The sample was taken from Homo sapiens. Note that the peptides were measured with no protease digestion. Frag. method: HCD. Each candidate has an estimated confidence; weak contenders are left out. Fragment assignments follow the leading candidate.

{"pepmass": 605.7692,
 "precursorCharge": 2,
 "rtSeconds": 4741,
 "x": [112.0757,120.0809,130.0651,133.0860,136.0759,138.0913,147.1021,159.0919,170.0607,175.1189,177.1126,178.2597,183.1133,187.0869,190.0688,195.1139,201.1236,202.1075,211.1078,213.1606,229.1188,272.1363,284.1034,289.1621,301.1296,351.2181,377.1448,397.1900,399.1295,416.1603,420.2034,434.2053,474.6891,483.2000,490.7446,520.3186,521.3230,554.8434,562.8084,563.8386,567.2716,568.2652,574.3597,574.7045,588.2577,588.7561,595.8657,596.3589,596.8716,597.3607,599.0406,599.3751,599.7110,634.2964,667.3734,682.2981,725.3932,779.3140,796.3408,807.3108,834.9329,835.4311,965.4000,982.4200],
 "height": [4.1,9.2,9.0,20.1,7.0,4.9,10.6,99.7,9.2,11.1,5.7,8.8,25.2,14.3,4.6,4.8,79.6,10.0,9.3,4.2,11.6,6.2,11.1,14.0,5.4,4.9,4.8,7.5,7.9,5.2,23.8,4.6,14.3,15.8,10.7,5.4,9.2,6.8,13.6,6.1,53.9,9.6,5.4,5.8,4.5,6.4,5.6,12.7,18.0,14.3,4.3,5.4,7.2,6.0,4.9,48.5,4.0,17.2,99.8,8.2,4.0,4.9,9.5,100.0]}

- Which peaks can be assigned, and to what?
  175.1189 → y1
289.1621 → y2
420.2034 → y3
567.2716 → y4
682.2981 → y5
796.3408 → y6
982.4200 → y7
229.1188 → b2
272.1363 → y2-NH3
779.3140 → y6-NH3
965.4000 → y7-NH3
483.2000 → y7-NH3 2+
211.1078 → b2-H2O
397.1900 → b3-H2O
201.1236 → a2
301.1296 → internal-WN
377.1448 → internal-NDF
120.0809 → F immonium
159.0919 → W immonium

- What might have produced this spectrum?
  #1 EVWNDFMNR | firm, 99%

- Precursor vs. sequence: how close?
  +0.1 ppm, based on a calculated m/z of 605.7691.

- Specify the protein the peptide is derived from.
  R3H domain-containing protein 4 (R3HDM4, Q96D70), residues 117 to 125.

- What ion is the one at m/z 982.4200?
  The ion observed at m/z 982.4200 is y7. It represents the last 7 residues (WNDFMNR), charge 1+.